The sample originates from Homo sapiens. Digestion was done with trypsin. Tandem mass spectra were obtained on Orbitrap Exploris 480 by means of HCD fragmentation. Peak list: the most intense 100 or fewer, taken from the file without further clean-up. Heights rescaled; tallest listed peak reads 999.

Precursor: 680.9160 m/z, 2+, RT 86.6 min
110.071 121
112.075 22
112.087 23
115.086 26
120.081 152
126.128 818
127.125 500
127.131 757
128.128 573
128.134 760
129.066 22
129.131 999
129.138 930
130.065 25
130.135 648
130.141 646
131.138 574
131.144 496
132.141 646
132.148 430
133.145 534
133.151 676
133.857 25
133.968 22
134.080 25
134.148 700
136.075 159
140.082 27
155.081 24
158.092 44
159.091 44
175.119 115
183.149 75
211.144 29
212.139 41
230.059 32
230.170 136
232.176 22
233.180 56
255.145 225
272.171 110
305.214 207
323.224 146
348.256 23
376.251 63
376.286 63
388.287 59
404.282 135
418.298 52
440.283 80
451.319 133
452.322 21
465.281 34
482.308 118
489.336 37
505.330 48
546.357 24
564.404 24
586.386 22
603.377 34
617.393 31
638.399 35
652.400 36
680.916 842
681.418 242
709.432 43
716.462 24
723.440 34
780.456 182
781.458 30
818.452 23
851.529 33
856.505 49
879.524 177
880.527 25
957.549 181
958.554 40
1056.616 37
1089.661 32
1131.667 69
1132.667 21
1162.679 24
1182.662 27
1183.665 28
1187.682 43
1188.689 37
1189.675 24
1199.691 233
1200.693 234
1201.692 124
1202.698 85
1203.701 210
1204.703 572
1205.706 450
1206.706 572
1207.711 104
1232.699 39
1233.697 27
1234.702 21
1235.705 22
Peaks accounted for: y1 +R 175.119, y2 +P 272.171, y4 +PI 482.308, y6 +GV 638.399, y7 +A 709.432, y8 +F 856.505, y9 +T 957.549, b1 +(tmtpro)-V 404.282, b2 +T 505.330, b3 +F 652.400, b4 +A 723.440, b5 +G 780.456, b6 +V 879.524, b8 +PI 1089.661, y1-NH3 158.092, y2-NH3 255.145, y4-NH3 465.281, a1 376.286, a6 851.529, p²⁺ 680.916, Imm-R-NH3 112.087, Imm-F 120.081, whole tag 305.214, reporter 126.128, reporter 127.125, reporter 127.131, reporter 128.128, reporter 128.134, reporter 129.131, reporter 129.138, reporter 130.135, reporter 130.141, reporter 131.138, reporter 131.144, reporter 132.141, reporter 132.148, reporter 133.145, reporter 133.151, reporter 134.148, p²⁺ 13C 681.418, b5 13C 781.458, b6 13C 880.527, y9 13C 958.554
Candidate: (tmtpro)-VTFAGVPIPR
Conf.: 0.99
Could also be: nothing close
Modified residues: a TMTpro tag on the N-terminus
Monoisotopic mass: 1359.8199 Da
Mass error: -1.8 ppm
Bond coverage: 8 of 9
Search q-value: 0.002
Protein match: Filamin-A (FLNA, P21333)
Residues: 458-467
Organism: Homo sapiens
Observed mass: 1359.817 Da
Specificity: one end was not made by the enzyme
Order not shown by the fragments: P7-I8